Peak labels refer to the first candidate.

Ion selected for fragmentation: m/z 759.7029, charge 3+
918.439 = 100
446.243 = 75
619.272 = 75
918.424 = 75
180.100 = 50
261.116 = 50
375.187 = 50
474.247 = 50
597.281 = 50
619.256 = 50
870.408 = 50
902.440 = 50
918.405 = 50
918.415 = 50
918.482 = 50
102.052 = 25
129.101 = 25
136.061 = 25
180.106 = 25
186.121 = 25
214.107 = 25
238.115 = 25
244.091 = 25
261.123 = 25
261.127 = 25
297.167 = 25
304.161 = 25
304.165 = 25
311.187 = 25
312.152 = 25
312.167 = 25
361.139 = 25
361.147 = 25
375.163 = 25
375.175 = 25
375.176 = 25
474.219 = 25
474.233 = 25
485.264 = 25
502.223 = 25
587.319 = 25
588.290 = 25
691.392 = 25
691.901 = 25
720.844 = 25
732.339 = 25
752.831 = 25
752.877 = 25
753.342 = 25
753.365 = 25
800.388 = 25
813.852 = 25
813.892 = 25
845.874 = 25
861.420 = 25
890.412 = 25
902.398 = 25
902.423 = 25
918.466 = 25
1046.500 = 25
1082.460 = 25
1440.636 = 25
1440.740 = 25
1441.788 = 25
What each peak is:
474.25	y4
587.32	y5
918.42	y8
1046.50	y9
Candidates:
#1 GQLLAEIDPT[+79.9663]LQESDLNNAR (confidence 0.55)
Measured neutral mass: 2276.087 Da

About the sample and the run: Protease used: trypsin. The measurements were made on TripleTOF 5600.